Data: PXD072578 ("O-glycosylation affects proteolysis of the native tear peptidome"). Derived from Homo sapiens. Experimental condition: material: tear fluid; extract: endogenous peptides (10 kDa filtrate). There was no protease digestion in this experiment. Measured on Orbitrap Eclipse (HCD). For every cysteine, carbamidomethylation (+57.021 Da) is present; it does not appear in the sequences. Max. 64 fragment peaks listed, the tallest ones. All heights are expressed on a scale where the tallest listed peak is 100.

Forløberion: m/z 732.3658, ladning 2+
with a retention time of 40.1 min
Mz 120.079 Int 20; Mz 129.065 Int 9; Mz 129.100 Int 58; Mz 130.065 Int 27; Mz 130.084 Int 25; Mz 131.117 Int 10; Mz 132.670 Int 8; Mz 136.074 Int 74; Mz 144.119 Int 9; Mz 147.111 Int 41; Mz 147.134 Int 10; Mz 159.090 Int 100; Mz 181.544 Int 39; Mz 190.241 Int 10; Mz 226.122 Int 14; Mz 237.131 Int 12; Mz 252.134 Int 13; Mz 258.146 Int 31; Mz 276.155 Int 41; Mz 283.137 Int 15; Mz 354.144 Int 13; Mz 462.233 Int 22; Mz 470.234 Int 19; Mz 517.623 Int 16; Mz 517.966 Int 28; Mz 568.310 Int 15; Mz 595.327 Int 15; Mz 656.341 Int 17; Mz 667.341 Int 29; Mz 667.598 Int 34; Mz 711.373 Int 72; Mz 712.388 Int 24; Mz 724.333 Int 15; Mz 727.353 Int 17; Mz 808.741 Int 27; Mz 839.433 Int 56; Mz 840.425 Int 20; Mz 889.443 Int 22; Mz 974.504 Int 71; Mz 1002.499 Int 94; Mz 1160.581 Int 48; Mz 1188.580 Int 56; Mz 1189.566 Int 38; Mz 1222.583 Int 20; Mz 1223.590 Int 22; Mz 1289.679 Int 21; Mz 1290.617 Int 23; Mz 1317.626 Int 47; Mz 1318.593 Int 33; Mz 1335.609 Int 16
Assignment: AGIPRTDQYWEK (prob. 99%)
Formula: C66H98N18O20
Theoretical neutral mass: 1462.7205 Da
Precursor error: -2.3 ppm
Matched intensity: 60%
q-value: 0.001
Protein match: Cathepsin B (CTSB, P07858)
Taxon: Homo sapiens
Neutral mass: 1462.717 Da
Stretches of unproven order: A1-G2, P4-D7
Annotated peaks: y1 (147.111); y2 (276.155); y3 (462.233); y9 (1222.583); b2 (129.065); b7 (711.373); b8 (839.433); b9 (1002.499); b10 (1188.580); b11 (1317.626); y1-H2O (129.100); y1-NH3 (130.084); y2-H2O (258.146); a9 (974.504); a10 (1160.581); int(PRTD) (470.234); Imm-Y (136.074); Imm-W (159.090); y9 M+1 (1223.590)